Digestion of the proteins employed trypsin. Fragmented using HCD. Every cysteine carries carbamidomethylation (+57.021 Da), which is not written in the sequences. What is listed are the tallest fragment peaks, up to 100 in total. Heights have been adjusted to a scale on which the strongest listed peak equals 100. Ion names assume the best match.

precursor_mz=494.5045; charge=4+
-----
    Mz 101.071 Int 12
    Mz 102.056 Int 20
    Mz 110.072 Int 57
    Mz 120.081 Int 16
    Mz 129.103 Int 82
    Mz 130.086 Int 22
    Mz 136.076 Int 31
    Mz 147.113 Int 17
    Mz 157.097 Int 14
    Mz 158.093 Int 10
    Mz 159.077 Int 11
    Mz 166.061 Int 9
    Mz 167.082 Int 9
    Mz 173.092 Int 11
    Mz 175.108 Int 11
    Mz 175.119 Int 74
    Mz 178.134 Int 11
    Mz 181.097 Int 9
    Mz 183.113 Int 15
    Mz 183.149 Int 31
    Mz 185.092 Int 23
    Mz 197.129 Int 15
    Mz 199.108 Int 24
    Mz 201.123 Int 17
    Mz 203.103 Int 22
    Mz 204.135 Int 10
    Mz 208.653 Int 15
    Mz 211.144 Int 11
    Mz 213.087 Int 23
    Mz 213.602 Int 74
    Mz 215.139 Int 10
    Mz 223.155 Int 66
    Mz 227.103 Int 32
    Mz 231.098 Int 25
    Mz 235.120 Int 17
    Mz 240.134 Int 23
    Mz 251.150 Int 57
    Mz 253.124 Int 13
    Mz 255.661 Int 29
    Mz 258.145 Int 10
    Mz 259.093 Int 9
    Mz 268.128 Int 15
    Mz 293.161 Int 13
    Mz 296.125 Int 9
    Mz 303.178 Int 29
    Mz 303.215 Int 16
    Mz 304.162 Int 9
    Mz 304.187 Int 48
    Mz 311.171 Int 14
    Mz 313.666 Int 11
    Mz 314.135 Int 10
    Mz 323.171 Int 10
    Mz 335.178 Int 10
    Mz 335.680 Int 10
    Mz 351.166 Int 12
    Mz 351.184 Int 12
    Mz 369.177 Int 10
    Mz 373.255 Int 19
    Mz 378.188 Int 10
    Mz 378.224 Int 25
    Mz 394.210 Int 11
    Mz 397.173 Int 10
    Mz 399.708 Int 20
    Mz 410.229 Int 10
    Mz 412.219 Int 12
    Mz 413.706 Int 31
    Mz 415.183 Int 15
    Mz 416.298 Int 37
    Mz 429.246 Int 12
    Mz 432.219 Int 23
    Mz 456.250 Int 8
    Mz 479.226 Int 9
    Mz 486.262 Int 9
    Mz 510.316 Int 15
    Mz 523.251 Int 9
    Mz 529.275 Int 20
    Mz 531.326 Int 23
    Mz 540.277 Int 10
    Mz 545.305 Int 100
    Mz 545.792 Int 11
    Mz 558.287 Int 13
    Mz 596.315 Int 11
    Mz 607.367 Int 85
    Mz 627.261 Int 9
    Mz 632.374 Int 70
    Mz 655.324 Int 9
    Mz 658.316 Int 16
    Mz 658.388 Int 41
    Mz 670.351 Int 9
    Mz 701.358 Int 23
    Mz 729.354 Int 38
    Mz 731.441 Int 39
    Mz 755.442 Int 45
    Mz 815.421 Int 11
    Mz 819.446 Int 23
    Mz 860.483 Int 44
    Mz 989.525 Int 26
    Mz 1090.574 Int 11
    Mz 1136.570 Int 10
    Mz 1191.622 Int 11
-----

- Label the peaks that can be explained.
  175.119 [y1 +R], 303.215 [y2 +K], 416.298 [y3 +L], 208.653 [y3^2], 531.326 [y4 +D], 632.374 [y5 +T], 731.441 [y6 +V], 860.483 [y7 +E], 989.525 [y8 +E], 1090.574 [y9 +T], 545.792 [y9^2], 1191.622 [y10 +T], 596.315 [y10^2], 258.145 [b2 +EK], 558.287 [b5 +ATQ], 158.093 [y1-NH3], 486.262 [y8-H2O^2], 240.134 [b2-H2O], 311.171 [b3-H2O], 412.219 [b4-H2O], 540.277 [b5-H2O], 102.056 [a1], 429.246 [KATQ internal], 101.071 [imm. Q]

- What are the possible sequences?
  EKATQPETTEEVTDLKR [0.99]
Probably co-isolated: HLPSTEPDPHVVR/3 at m/z 495.26, with 251.150 [b2], 373.255 [y3], 510.316 [y4], 607.367 [y5], 819.446 [y7], 1136.570 [y10]